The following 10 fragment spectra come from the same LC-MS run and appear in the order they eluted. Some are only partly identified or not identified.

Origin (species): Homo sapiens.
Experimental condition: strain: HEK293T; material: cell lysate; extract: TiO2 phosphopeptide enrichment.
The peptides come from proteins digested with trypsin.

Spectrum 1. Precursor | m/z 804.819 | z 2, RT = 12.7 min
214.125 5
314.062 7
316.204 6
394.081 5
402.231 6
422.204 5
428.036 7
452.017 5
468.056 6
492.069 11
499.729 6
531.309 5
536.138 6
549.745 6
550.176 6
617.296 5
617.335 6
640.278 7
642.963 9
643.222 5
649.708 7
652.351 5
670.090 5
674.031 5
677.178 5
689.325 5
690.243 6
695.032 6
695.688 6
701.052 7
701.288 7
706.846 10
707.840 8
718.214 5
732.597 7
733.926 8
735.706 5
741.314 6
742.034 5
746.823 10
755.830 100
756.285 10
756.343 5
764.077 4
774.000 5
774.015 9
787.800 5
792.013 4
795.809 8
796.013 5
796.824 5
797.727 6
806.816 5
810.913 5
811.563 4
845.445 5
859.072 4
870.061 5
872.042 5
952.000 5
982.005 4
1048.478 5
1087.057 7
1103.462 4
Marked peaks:
mz,ion
402.23,y4
617.34,y6 +SQ
845.45,y8 +EV
755.83,prec-H3PO4++
795.81,prec-H2O++
Proposed peptide: GRS[Phospho]TDS[Phospho]EVSQSPAK - very low; alternatively GRS[Phospho]T[Phospho]DSEVSQSPAK - very low; alternatively GRST[Phospho]DS[Phospho]EVSQSPAK - very low
The site of the modification is ambiguous.

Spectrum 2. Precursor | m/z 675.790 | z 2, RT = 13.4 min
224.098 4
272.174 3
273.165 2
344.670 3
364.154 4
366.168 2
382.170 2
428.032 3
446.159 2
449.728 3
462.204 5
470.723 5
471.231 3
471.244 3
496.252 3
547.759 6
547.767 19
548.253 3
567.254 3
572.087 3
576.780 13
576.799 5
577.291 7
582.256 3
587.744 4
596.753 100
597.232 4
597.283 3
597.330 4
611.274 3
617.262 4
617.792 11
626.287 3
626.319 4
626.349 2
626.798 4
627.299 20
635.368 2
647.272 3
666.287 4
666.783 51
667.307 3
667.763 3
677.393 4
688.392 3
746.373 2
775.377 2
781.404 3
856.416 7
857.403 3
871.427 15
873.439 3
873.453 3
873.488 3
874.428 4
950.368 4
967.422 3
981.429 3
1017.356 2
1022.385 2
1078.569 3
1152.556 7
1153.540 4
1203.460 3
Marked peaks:
mz,ion
272.17,y2 +PR
871.43,y8
596.75,y11++ +PGS[Phospho]
647.27,y12++ +T
950.37,b10
470.72,y9-H3PO4++
547.77,y11-H3PO4++
587.74,y11-H2O++
382.17,b5-H3PO4
981.43,b11-H3PO4
626.80,prec-H3PO4++
666.78,prec-H2O++
Proposed peptide: GTPGS[Phospho]PSGTQEPR - very high
Molecular formula: C51H84N17O24P; Protein match: snRNA-activating protein complex subunit 4 (SNAPC4, Q5SXM2); Order not fixed by the main ion series: P3-S5, P6-Q10, P12-R13

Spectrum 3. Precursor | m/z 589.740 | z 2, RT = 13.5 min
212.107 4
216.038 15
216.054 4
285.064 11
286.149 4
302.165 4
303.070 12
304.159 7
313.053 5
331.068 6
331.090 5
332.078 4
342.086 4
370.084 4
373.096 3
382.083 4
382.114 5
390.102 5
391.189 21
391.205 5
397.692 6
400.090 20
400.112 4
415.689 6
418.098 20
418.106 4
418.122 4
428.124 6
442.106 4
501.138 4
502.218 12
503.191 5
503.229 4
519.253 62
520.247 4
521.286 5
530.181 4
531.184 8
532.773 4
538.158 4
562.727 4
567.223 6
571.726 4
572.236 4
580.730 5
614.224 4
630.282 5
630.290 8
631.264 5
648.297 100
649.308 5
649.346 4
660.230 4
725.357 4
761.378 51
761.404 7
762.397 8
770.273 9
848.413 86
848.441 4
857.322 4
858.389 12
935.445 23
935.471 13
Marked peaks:
mz,ion
304.16,y2 +ER
391.19,y3 +S
519.25,y4 +Q
648.30,y5 +E
761.38,y6 +L
848.41,y7 +S
935.45,y8 +S
331.07,b2 +Y[Phospho]S
418.10,b3 +S
531.18,b4 +L
660.23,b5 +E
286.15,y2-H2O
502.22,y4-NH3
630.28,y5-H2O
631.26,y5-NH3
313.05,b2-H2O
400.09,b3-H2O
770.27,b6-H2O
857.32,b7-H2O
216.04,a1
303.07,a2
390.10,a3
503.19,a4
580.73,prec-H2O++
Proposed peptide: Y[Phospho]SSLEQSER - very high
Molecular formula: C45H72N13O22P; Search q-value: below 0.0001; Protein match: Snurportin-1 (SNUPN, O95149); Order not fixed by the main ion series: E8-R9

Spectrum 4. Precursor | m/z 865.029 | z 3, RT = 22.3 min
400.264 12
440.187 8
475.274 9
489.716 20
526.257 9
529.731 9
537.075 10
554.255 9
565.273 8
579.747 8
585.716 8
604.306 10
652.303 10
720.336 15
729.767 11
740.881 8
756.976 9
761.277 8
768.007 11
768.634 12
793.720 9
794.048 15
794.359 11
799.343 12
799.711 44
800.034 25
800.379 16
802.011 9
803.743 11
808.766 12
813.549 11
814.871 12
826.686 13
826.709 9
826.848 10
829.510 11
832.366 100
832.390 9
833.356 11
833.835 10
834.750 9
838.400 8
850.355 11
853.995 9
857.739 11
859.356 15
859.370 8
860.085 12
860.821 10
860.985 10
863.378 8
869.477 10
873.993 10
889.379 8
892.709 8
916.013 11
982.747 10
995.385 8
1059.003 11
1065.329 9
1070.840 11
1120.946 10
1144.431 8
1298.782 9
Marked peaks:
mz,ion
604.31,y5
440.19,y7++ +C[Carbamidomethyl]D
489.72,y8++ +V
995.39,b17++
729.77,y12-H3PO4++
832.37,prec-H3PO4+++
859.36,prec-NH3+++
Proposed peptide: AVRPEVNTVAS[Phospho]S[Phospho]DEVC[Carbamidomethyl]DGDREK - low; alternatively AVRPEVNT[Phospho]VASS[Phospho]DEVC[Carbamidomethyl]DGDREK - very low; alternatively AVRPEVNT[Phospho]VAS[Phospho]SDEVC[Carbamidomethyl]DGDREK - very low
The site of the modification is ambiguous.

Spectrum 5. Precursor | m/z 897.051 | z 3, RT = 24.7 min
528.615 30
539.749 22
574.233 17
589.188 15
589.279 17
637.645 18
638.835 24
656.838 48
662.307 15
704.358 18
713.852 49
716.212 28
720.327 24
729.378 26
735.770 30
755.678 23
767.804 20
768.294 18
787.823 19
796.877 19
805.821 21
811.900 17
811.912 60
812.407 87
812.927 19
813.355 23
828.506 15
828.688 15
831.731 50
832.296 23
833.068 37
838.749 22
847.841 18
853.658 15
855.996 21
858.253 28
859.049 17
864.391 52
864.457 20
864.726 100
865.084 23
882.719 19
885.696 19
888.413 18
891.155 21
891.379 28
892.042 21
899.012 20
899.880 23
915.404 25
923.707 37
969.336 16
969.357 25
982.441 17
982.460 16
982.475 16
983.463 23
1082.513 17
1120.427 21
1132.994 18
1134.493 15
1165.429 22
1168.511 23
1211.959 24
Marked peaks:
mz,ion
713.85,y13++
811.91,y15++ +PV
982.44,y18++ +SSS[Phospho]
1132.99,y20++ +WD
969.34,b8-H3PO4
864.39,prec-H3PO4+++
891.38,prec-NH3+++
812.41,y15++ isotope
864.73,prec-H3PO4+++ isotope
Proposed peptide: TRS[Phospho]WDSSS[Phospho]PVDRPEPEAASPTTR - low; alternatively T[Phospho]RSWDSSS[Phospho]PVDRPEPEAASPTTR - very low
The site of the modification is ambiguous.

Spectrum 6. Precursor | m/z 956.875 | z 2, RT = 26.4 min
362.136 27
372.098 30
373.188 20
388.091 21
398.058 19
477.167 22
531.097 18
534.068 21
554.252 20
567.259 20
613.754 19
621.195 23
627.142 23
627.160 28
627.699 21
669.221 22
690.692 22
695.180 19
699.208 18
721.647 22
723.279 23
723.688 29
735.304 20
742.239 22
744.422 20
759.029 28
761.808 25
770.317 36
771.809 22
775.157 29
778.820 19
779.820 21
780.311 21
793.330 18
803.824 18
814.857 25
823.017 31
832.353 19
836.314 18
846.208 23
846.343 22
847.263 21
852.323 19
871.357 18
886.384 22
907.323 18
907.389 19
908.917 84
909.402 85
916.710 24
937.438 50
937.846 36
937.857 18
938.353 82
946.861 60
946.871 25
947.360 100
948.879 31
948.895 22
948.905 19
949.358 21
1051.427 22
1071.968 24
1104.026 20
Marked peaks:
mz,ion
937.44,y8
613.75,y10++ +C[Carbamidomethyl]E
735.30,y12++ +EN
847.26,b6
669.22,b5-H2O
Proposed peptide: YIS[Phospho]ENC[Carbamidomethyl]ETSTMNIDR - high
Molecular formula: C73H118N21O33PS2; Protein match: Histone-lysine N-methyltransferase EHMT2 (EHMT2, Q96KQ7); Order not fixed by the main ion series: Y1-S3, E4-N5, T8-R15

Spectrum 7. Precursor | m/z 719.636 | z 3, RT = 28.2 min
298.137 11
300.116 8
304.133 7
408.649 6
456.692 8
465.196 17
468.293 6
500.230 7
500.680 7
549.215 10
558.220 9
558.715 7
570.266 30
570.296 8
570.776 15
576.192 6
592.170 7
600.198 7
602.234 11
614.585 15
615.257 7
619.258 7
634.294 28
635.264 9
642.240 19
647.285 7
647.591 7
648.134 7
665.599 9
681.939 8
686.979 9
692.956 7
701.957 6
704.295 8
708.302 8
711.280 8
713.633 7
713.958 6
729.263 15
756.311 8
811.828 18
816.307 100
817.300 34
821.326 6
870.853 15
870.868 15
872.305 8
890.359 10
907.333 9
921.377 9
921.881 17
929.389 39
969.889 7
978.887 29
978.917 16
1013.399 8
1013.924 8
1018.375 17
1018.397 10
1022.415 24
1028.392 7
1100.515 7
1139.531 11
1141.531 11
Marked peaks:
mz,ion
642.24,y4
729.26,y5 +S
816.31,y6 +S
408.65,y6++
929.39,y7 +L
465.20,y7++
1139.53,y9 +PI
570.27,y9++
634.29,y10++ +Q
870.85,y13++ +TEY[Phospho]
921.38,y14++ +T
614.59,y14+++
978.89,y15++ +D
1022.42,y16++ +S
681.94,y16+++
647.29,b6
1018.38,b8 +Y[Phospho]Q
456.69,y7-NH3++
811.83,y12-NH3++
969.89,y15-H2O++
1013.40,y16-H2O++
298.14,b3-H2O
500.23,b5-H2O
872.31,b7-H2O
686.98,prec-H3PO4+++
713.63,prec-H2O+++
713.96,prec-NH3+++
921.88,y14++ isotope
Proposed peptide: LSDTTEY[Phospho]QPILSSY[Phospho]SHR - very high
Molecular formula: C87H135N23O37P2; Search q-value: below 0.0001; Protein match: Regulation of nuclear pre-mRNA domain-containing protein 2 (RPRD2, Q5VT52); Order not fixed by the main ion series: T5-E6, P9-I10, Y14-R17

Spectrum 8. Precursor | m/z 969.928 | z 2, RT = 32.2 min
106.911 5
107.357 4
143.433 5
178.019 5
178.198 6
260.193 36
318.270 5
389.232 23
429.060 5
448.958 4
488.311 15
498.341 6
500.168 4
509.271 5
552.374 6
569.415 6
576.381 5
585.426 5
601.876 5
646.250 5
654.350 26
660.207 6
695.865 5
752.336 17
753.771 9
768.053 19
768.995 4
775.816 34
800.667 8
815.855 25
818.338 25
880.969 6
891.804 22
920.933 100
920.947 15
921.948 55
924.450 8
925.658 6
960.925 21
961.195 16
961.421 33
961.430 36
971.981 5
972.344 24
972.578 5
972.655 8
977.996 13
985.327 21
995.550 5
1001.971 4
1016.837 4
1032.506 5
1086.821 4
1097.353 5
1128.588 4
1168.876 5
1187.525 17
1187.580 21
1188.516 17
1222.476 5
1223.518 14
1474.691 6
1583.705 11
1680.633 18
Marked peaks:
mz,ion
260.19,y2 +LK
488.31,y4 +VE
961.43,y7 +Y[Phospho]TE
1187.53,y9 +PE
752.34,b6
775.82,b12++
920.93,prec-H3PO4++
960.93,prec-H2O++
961.42,prec-NH3++
Proposed peptide: SLEVRS[Phospho]PEY[Phospho]TEVELK - low; alternatively S[Phospho]LEVRSPEY[Phospho]TEVELK - low
The site of the modification is ambiguous.
Protein match: RNA-binding protein 20 (RBM20, Q5T481)

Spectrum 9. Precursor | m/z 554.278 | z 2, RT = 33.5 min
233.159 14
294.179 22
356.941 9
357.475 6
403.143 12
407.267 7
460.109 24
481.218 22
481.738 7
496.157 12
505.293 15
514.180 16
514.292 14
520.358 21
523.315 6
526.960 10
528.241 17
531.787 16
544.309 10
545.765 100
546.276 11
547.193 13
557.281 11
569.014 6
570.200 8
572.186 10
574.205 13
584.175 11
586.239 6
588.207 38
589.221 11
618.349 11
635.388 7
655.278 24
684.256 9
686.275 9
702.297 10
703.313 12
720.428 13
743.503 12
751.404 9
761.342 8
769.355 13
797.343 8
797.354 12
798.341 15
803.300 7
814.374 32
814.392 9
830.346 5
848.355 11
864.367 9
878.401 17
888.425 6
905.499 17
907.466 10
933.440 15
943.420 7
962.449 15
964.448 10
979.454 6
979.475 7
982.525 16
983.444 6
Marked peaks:
mz,ion
294.18,y2 +FK
407.27,y3 +L
520.36,y4 +L
635.39,y5 +D
878.40,y6 +Y[Phospho]
979.45,y7 +T
588.21,b4
814.37,b6 +LL
481.22,b7++ +F
618.35,y5-NH3
570.20,b4-H2O
684.26,b5-NH3
797.34,b6-NH3
943.42,b7-H2O
505.29,prec-H3PO4++
545.77,prec-NH3++
460.11,TY[Phospho]D internal
Proposed peptide: KTY[Phospho]DLLFK - very high
Molecular formula: C50H79N10O16P; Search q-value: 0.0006; Protein match: Ras-related protein Rab-10 (RAB10, P61026); Order not fixed by the main ion series: none

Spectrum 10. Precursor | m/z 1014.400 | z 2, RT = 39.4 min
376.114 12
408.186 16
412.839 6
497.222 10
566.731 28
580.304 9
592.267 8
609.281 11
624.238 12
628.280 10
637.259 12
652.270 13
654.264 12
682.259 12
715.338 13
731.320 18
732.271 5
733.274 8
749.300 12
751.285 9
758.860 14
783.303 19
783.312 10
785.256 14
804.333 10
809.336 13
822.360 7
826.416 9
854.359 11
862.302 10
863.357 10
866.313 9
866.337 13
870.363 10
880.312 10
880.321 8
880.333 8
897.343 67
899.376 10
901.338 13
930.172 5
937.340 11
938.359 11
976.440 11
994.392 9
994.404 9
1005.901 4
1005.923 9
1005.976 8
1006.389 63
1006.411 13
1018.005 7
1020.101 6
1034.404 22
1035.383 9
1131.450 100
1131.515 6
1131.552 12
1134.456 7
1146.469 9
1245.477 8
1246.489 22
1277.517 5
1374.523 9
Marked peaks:
mz,ion
751.29,y5
866.31,y6 +D
937.34,y7 +A
1034.40,y8 +P
1131.45,y9 +P
1245.48,y10 +N
1374.52,y11 +E
654.26,b5
783.30,b6 +E
897.34,b7 +N
994.40,b8 +P
1277.52,b11 +PAD
733.27,y5-H2O
880.32,b7-NH3
1005.90,prec-NH3++
Proposed peptide: MLYDMENPPADEY[Phospho]FGR - high
Molecular formula: C86H123N20O31PS2; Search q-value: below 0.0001; Protein match: Lipoma-preferred partner (LPP, Q93052); Order not fixed by the main ion series: M1-M5, E12-R16